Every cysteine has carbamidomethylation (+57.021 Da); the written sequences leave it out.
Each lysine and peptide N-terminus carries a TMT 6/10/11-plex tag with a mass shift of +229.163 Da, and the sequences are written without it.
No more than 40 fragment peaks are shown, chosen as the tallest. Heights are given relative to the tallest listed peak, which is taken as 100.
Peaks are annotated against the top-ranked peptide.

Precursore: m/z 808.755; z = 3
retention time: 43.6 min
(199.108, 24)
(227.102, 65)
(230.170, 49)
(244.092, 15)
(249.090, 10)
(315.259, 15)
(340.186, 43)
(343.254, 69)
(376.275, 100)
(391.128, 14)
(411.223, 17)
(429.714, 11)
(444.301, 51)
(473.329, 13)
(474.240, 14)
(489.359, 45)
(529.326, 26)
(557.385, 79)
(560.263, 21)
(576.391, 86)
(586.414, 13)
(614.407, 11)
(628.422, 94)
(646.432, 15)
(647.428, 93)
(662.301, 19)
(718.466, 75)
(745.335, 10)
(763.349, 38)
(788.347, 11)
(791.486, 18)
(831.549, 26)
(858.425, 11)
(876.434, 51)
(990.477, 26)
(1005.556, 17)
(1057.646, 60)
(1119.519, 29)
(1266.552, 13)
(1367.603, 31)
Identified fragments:
m/z 376.275: y1 +K
m/z 489.359: y2 +L
m/z 576.391: y3 +S
m/z 647.428: y4 +A
m/z 718.466: y5 +A
m/z 831.549: y6 +L
m/z 1057.646: y8 +PE
m/z 529.326: y8(2+)
m/z 474.240: b2 +EN(+0.98)
m/z 662.301: b4 +GM
m/z 763.349: b5 +T
m/z 876.434: b6 +I
m/z 990.477: b7 +N
m/z 1119.519: b8 +E
m/z 1266.552: b9 +M(+15.99)
m/z 1367.603: b10 +T
m/z 745.335: b5-18
m/z 858.425: b6-18
m/z 199.108: internal-TP
m/z 227.102: internal-PE
m/z 244.092: internal-NE
m/z 249.090: internal-M(+15.99)T
m/z 340.186: internal-PEL
m/z 391.128: internal-NEM(+15.99)
m/z 411.223: internal-PELA
m/z 230.170: tag ion
Interpretation: EN(+0.98)GMTINEM(+15.99)TPELAASLK
Assignment confidence: 0.98
Molecular formula: C97[13C]8H176N22[15N]2O36S2
Share of listed intensity explained: 69%
Protein: ABC transporter substrate-binding protein (DQK91_16210, A0A6P1ZEA1)
Protein's organism: Oceanidesulfovibrio marinus
Order not shown by the fragments: E1-N2, G3-M4, P11-E12

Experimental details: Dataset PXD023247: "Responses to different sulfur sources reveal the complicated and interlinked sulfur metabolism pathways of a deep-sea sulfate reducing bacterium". The sample was prepared from Oceanidesulfovibrio marinus. Experimental condition: run type: fraction series; strain: CS1; material: cells. Enzymatic digestion was performed using trypsin. Instrument and fragmentation method: Q Exactive Plus, HCD.